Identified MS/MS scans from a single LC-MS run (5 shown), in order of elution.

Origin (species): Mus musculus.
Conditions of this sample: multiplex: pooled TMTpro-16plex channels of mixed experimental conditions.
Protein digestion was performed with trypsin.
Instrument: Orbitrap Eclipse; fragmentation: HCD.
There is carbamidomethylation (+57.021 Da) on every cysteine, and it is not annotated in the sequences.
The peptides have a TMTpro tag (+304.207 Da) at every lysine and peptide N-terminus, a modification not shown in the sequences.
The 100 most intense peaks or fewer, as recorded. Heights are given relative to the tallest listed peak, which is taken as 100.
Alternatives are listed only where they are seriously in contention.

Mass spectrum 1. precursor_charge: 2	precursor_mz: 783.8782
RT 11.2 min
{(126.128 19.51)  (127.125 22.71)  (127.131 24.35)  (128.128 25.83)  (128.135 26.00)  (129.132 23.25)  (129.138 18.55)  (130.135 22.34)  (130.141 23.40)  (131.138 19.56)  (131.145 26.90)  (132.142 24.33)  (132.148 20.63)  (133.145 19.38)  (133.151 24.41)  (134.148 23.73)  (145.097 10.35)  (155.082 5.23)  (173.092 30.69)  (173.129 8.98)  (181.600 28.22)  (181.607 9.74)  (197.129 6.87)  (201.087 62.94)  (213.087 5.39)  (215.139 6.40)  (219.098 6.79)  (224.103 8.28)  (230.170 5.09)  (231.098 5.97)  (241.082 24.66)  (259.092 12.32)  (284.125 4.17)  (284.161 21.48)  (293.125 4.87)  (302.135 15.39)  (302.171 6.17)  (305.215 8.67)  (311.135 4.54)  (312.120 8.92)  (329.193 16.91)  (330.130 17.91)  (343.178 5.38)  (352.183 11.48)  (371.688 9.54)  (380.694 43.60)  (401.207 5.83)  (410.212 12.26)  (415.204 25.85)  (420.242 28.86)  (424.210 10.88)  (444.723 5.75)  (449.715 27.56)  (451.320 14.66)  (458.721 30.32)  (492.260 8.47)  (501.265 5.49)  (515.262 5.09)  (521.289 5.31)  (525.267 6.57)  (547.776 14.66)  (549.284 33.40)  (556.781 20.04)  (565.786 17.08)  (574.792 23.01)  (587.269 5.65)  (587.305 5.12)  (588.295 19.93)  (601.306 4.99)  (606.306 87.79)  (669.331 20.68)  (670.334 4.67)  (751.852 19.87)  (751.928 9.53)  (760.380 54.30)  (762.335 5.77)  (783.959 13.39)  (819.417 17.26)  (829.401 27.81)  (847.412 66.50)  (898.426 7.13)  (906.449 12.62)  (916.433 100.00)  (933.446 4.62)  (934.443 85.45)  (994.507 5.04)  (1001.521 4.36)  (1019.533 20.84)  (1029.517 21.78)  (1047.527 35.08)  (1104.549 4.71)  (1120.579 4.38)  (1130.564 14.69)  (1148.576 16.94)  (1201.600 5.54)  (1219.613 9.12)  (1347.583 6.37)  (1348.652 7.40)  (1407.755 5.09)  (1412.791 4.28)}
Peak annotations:
| m/z | ion |
|---|---|
| 916.433 | b7-H2O |
| 606.306 | b3 |
| 934.443 | b7 |
| 847.412 | b6 |
| 201.087 | y2-H2O |
| 760.380 | b5 |
| 1047.527 | b8 |
| 549.284 | b2 |
| 173.092 | internal TA |
| 420.242 | b1 |
| 829.401 | b6-H2O |
| 131.145 | reporter |
| 128.135 | reporter |
| 128.128 | reporter |
| 241.082 | internal EE-H2O |
| 133.151 | reporter |
| 127.131 | reporter |
| 132.142 | reporter |
| 134.148 | reporter |
| 130.141 | reporter |
| 129.132 | reporter |
| 127.125 | reporter |
| 130.135 | reporter |
| 1029.517 | b8-H2O |
| 284.161 | internal SIT-H2O |
| 1019.533 | a8 |
| 132.148 | reporter |
| 588.295 | b3-H2O |
| 131.138 | reporter |
| 126.128 | reporter |
| 133.145 | reporter |
| 129.138 | reporter |
| 330.130 | y3-H2O |
| 819.417 | a6 |
| 1148.576 | b9 |
| 302.135 | internal TAE |
| 1130.564 | b9-H2O |
| 906.449 | a7 |
| 259.092 | internal EE |
| 145.097 | internal TA-CO |
| 1219.613 | b10 |
| 305.215 | tag ion |
| 1348.652 | b11 |
| 197.129 | internal IT-H2O |
| 219.098 | y2 |
| 215.139 | internal IT |
| 302.171 | internal SIT |
| 231.098 | internal EE-CO |
| 1201.600 | b10-H2O |
| 521.289 | a2 |
| 155.082 | internal GP |
| 1120.579 | a9 |
| 284.125 | internal EGP |
Proposed peptide: DEGPGSSITAEEA, very high, 99%
Elemental formula: C58[13C]7H104N14[15N]2O28; Calculated mass: 1565.7382 Da; Matched intensity: 71%; Bond coverage: 10 of 12; Residues the ladder does not order: P4-G5, E12-A13

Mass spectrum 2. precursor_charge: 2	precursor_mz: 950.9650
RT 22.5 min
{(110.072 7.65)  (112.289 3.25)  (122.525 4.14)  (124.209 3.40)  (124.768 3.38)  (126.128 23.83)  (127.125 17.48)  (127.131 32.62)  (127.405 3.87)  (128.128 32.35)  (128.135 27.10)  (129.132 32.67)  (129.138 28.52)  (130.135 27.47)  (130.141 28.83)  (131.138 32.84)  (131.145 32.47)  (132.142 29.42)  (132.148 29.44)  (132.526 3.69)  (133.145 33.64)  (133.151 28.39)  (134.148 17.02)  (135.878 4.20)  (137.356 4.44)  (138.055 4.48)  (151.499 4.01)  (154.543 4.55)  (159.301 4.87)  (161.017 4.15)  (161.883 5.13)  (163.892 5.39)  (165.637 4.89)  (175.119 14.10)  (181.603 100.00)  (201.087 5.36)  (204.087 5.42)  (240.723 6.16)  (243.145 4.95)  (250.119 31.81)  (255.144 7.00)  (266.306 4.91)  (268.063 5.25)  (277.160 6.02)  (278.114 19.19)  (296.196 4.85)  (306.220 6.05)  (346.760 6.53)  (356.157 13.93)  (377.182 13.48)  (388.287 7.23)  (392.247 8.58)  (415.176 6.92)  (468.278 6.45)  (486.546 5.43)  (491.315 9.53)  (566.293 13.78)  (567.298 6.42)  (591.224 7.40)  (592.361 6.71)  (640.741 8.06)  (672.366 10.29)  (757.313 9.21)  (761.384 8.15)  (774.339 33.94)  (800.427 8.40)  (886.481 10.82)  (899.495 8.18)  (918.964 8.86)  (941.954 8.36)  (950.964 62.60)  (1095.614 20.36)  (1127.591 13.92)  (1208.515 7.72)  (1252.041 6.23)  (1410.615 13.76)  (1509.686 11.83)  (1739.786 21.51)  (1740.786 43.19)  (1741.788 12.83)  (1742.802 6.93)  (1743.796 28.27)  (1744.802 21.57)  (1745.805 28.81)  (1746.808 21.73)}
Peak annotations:
| m/z | ion |
|---|---|
| 950.964 | parent 2+ |
| 774.339 | y6 |
| 133.145 | reporter |
| 131.138 | reporter |
| 129.132 | reporter |
| 127.131 | reporter |
| 131.145 | reporter |
| 128.128 | reporter |
| 132.148 | reporter |
| 132.142 | reporter |
| 130.141 | reporter |
| 129.138 | reporter |
| 133.151 | reporter |
| 130.135 | reporter |
| 128.135 | reporter |
| 126.128 | reporter |
| 127.125 | reporter |
| 134.148 | reporter |
| 175.119 | y1 |
| 1127.591 | b8 |
| 1410.615 | y12 |
| 1509.686 | y13 |
| 491.315 | b2 |
| 757.313 | y6-NH3 |
| 392.247 | b1 |
| 941.954 | parent-H2O 2+ |
| 1208.515 | y10 |
| 255.144 | y2-NH3 |
| 415.176 | y3-NH3 |
| 592.361 | b3 |
Proposed peptide: SVTTFTGEPNMCPR, high, 90%
Elemental formula: C74[13C]7H130N20[15N]2O26S2; Calculated mass: 1899.9144 Da; Matched intensity: 51%; Bond coverage: 6 of 13; Residues the ladder does not order: F5-E8, P9-P13

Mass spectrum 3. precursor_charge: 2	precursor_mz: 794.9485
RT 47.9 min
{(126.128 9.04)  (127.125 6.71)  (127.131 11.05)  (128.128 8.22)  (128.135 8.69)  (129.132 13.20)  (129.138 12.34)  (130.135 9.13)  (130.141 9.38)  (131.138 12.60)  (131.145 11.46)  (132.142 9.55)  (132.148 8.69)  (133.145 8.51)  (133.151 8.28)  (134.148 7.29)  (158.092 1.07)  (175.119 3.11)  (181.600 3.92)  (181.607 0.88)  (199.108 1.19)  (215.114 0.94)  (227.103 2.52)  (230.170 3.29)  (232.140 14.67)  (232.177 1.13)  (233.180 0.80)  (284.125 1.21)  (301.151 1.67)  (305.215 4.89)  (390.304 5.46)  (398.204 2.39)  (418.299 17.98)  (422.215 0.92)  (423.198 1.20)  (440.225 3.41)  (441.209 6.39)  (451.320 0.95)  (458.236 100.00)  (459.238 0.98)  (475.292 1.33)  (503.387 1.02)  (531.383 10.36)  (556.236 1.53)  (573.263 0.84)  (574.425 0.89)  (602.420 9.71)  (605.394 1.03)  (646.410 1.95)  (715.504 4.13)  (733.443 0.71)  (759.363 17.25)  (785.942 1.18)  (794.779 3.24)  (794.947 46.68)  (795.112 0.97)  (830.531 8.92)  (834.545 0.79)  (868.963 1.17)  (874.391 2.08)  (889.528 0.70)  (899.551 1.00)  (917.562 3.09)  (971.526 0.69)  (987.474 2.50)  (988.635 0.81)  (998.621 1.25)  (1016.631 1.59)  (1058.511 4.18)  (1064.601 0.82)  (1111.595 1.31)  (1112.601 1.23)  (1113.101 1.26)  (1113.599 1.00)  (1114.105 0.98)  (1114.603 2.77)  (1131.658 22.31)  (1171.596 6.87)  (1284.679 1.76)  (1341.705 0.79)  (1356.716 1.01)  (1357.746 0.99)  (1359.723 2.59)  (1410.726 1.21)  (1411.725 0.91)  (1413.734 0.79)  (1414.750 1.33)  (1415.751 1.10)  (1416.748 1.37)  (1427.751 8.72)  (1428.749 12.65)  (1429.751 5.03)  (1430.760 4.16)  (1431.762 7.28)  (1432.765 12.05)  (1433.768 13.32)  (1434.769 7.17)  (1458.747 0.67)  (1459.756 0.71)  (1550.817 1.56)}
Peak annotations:
| m/z | ion |
|---|---|
| 458.236 | y4 |
| 794.947 | parent 2+ |
| 1131.658 | b8 |
| 418.299 | b1 |
| 759.363 | y7 |
| 232.140 | y2 |
| 129.132 | reporter |
| 131.138 | reporter |
| 129.138 | reporter |
| 131.145 | reporter |
| 127.131 | reporter |
| 531.383 | b2 |
| 602.420 | b3 |
| 132.142 | reporter |
| 130.141 | reporter |
| 130.135 | reporter |
| 126.128 | reporter |
| 830.531 | b5 |
| 128.135 | reporter |
| 132.148 | reporter |
| 133.145 | reporter |
| 133.151 | reporter |
| 128.128 | reporter |
| 134.148 | reporter |
| 1171.596 | y11 |
| 127.125 | reporter |
| 441.209 | y4-NH3 |
| 390.304 | a1 |
| 305.215 | tag ion |
| 1058.511 | y10 |
| 715.504 | b4 |
| 440.225 | y4-H2O |
| 175.119 | y1 |
| 917.562 | b6 |
| 227.103 | internal PE |
| 987.474 | y9 |
| 874.391 | y8 |
| 1016.631 | b7 |
| 556.236 | y5-NH3 |
| 998.621 | b7-H2O |
| 284.125 | internal PEG |
| 199.108 | internal PE-CO |
| 785.942 | parent-H2O 2+ |
| 158.092 | y1-NH3 |
| 503.387 | a2 |
| 899.551 | b6-H2O |
| 1357.746 | b10 |
| 459.238 | y4 13C |
| 215.114 | y2-NH3 |
| 574.425 | a3 |
| 573.263 | y5 |
| 988.635 | a7 |
Proposed peptide: LLALDSVDPEGR, very high, 99%
Elemental formula: C63[13C]7H118N16[15N]2O23; Calculated mass: 1587.8793 Da; Matched intensity: 79%; Bond coverage: 10 of 11; Residues the ladder does not order: P9-E10

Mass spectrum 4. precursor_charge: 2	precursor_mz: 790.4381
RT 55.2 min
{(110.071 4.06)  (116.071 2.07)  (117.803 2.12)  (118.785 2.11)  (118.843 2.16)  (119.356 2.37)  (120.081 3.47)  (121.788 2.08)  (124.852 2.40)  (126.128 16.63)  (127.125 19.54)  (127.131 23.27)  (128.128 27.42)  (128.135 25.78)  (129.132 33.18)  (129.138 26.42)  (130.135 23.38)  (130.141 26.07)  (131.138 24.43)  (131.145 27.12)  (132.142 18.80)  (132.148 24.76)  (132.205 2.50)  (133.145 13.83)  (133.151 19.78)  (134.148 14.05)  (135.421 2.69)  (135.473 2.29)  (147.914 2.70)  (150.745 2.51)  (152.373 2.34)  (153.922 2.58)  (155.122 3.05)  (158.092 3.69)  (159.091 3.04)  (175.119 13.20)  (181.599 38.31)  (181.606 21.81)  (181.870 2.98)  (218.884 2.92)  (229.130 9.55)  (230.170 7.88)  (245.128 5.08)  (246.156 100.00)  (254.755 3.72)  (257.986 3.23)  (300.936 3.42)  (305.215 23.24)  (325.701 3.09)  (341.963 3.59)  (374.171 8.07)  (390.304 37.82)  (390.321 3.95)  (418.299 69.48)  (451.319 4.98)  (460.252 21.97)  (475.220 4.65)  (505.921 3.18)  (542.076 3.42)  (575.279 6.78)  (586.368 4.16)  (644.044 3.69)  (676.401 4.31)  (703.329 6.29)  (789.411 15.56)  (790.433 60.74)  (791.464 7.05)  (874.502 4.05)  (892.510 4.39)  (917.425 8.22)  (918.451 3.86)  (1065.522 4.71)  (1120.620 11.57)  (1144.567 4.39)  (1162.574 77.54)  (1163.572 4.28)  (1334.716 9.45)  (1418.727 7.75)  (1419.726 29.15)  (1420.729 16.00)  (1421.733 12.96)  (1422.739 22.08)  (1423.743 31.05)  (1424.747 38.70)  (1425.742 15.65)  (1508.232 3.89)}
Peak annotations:
| m/z | ion |
|---|---|
| 246.156 | y2 |
| 1162.574 | y10 |
| 418.299 | b1 |
| 790.433 | parent 2+ |
| 390.304 | a1 |
| 129.132 | reporter |
| 128.128 | reporter |
| 131.145 | reporter |
| 129.138 | reporter |
| 130.141 | reporter |
| 128.135 | reporter |
| 132.148 | reporter |
| 131.138 | reporter |
| 130.135 | reporter |
| 127.131 | reporter |
| 305.215 | tag ion |
| 460.252 | y4 |
| 133.151 | reporter |
| 127.125 | reporter |
| 132.142 | reporter |
| 126.128 | reporter |
| 134.148 | reporter |
| 133.145 | reporter |
| 175.119 | y1 |
| 1120.620 | b7 |
| 229.130 | y2-NH3 |
| 1334.716 | b9 |
| 374.171 | internal PFE |
| 575.279 | y5 |
| 703.329 | internal PFETLD |
| 245.128 | internal PF |
| 1065.522 | y9 |
| 475.220 | internal PFET |
| 1144.567 | y10-H2O |
| 892.510 | b5 |
| 1163.572 | y10 13C |
| 874.502 | b5-H2O |
| 918.451 | y8 |
| 158.092 | y1-NH3 |
| 120.081 | imm. F |
Proposed peptide: LPFETLDVDAR, very high, 99%
Elemental formula: C65[13C]7H115N15[15N]2O22; Calculated mass: 1578.8578 Da; Matched intensity: 70%; Bond coverage: 8 of 10; Residues the ladder does not order: E4-T5, V8-D9

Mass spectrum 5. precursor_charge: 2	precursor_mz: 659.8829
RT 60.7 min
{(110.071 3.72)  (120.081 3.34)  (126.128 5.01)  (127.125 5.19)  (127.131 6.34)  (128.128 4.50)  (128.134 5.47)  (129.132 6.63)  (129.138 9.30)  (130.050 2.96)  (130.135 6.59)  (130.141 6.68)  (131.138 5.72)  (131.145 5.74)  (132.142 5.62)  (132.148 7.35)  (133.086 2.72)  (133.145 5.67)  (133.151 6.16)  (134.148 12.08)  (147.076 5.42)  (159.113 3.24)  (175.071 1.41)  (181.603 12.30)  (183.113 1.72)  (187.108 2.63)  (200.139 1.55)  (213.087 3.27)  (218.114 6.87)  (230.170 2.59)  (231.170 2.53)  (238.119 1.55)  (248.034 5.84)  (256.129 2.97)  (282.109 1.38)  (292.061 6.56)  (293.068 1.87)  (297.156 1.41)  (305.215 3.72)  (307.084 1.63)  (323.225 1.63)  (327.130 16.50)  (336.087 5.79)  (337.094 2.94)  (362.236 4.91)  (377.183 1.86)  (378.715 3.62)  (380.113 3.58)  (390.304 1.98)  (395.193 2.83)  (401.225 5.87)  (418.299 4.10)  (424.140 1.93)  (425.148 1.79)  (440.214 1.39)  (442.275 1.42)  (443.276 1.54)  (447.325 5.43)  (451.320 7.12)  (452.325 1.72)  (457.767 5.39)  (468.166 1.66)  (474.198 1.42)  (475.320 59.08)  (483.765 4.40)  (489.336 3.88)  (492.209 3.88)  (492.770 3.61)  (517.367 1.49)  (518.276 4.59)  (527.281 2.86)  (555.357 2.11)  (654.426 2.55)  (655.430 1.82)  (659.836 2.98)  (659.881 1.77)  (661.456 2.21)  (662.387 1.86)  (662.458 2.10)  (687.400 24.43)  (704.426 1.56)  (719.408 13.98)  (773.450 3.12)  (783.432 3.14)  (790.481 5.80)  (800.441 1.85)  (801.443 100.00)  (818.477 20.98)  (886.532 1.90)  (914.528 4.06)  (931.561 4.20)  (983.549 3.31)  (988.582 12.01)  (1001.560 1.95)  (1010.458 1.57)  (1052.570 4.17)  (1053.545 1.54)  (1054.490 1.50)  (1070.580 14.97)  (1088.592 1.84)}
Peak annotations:
| m/z | ion |
|---|---|
| 801.443 | b5 |
| 475.320 | b2 |
| 687.400 | b4 |
| 327.130 | internal PDN |
| 1070.580 | b8-H2O |
| 134.148 | reporter |
| 129.138 | reporter |
| 132.148 | reporter |
| 130.141 | reporter |
| 129.132 | reporter |
| 130.135 | reporter |
| 127.131 | reporter |
| 133.151 | reporter |
| 131.145 | reporter |
| 131.138 | reporter |
| 133.145 | reporter |
| 132.142 | reporter |
| 128.134 | reporter |
| 447.325 | a2 |
| 147.076 | internal SS-CO |
| 127.125 | reporter |
| 126.128 | reporter |
| 362.236 | b1 |
| 128.128 | reporter |
| 914.528 | b6 |
| 305.215 | tag ion |
| 983.549 | b7-H2O |
| 213.087 | internal PD |
| 159.113 | internal SV-CO |
| 783.432 | b5-H2O |
| 773.450 | a5 |
| 187.108 | internal SV |
| 231.170 | y2 |
| 1001.560 | b7 |
| 886.532 | a6 |
| 1088.592 | b8 |
| 659.881 | parent 2+ |
| 175.071 | internal SS |
| 440.214 | internal LPDN |
Proposed peptide: GLPDNISSVL, very high, 99%
Elemental formula: C52[13C]7H100N12[15N]2O19; Calculated mass: 1317.7465 Da; Matched intensity: 62%; Bond coverage: 7 of 9; Residues the ladder does not order: P3-D4, V9-L10